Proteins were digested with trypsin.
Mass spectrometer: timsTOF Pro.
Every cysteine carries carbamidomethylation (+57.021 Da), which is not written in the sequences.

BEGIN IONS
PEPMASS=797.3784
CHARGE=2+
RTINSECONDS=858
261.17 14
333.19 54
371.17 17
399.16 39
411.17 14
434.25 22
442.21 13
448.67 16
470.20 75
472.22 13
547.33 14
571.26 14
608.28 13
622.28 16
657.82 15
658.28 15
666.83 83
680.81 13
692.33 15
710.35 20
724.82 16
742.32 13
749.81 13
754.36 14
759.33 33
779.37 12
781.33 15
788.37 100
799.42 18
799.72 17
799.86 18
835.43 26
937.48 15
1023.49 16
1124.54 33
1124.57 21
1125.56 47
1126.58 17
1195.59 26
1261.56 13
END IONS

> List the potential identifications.
SSSHATSTNSSLTWK [high, 99%]

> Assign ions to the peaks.
y2 = 333.19; b8-H2O^2+ = 371.17; b4 = 399.16; y3 = 434.25; a5 = 442.21; b5 = 470.20; y4 = 547.33; b13-H2O^2+ = 622.28; y12-H2O^2+ = 657.82; b7 = 658.28; y12^2+ = 666.83; y13^2+ = 710.35; b8 = 759.33; p-H2O^2+ = 788.37; y7 = 835.43; y10 = 1124.54; y11 = 1195.59; b13 = 1261.56

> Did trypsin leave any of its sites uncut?
No.